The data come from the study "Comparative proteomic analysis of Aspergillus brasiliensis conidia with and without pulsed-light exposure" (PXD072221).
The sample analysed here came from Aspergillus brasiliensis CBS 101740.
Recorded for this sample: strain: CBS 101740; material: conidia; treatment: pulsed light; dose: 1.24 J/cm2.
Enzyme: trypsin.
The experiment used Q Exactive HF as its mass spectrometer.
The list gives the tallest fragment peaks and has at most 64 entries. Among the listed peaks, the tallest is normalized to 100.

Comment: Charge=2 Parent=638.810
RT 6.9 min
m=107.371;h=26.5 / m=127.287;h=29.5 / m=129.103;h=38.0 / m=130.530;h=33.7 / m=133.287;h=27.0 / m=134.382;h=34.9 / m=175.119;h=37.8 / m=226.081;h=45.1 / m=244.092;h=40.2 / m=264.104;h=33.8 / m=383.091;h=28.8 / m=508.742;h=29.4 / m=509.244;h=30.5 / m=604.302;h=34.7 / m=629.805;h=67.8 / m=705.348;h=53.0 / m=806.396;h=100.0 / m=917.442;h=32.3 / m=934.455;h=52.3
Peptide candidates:
1. QDVQTTTQAER | 99%
Chemical formula: C50H85N17O22; Matched intensity: 56%; Bonds covered: 6 of 10; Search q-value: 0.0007; From protein: Uncharacterized protein (ASPBRDRAFT_150276, A0A1L9UL20); Location: 57-67; Protein's organism: Aspergillus brasiliensis; Stretches of unproven order: Q1-D2, T7-E10
Fragment assignments:
m=107.371;h=26.5 ? / m=127.287;h=29.5 ? / m=129.103;h=38.0 ? / m=130.530;h=33.7 ? / m=133.287;h=27.0 ? / m=134.382;h=34.9 ? / m=175.119;h=37.8 y(1) / m=226.081;h=45.1 b(2)-H2O / m=244.092;h=40.2 b(2) / m=264.104;h=33.8 ? / m=383.091;h=28.8 ? / m=508.742;h=29.4 ? / m=509.244;h=30.5 ? / m=604.302;h=34.7 y(5) / m=629.805;h=67.8 prec-H2O++ / m=705.348;h=53.0 y(6) / m=806.396;h=100.0 y(7) / m=917.442;h=32.3 ? / m=934.455;h=52.3 y(8)